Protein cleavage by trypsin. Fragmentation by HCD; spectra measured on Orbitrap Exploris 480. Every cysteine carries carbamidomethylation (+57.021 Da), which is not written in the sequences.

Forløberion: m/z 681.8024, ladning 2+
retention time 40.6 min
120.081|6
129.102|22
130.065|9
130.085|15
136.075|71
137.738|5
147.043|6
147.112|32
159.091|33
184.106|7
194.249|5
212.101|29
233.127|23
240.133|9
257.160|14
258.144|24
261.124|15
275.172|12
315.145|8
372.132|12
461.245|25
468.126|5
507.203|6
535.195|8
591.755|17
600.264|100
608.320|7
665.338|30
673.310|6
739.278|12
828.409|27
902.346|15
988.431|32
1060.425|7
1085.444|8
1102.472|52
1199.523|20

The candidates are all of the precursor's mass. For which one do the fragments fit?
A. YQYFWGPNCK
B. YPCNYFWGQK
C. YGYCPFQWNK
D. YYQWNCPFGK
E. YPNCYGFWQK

Selected: E, YPNCYGFWQK.

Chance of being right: 99%
Annotation: imm(F) (120.08), y1-H2O+ (129.10), y1-NH3+ (130.09), imm(Y) (136.08), y1+ (147.11), imm(W) (159.09), PN-CO internal (184.11), PN internal (212.10), a2+ (233.13), y2-H2O+ (257.16), y2-NH3+ (258.14), b2+ (261.12), y2+ (275.17), WQ internal (315.15), PNC internal (372.13), y3+ (461.25), a4+ (507.20), b4+ (535.20), y9-NH3++ (591.76), y9++ (600.26), y4+ (608.32), y5+ (665.34), y6+ (828.41), b7+ (902.35), y7+ (988.43), y8-NH3+ (1085.44), y8+ (1102.47), y9+ (1199.52)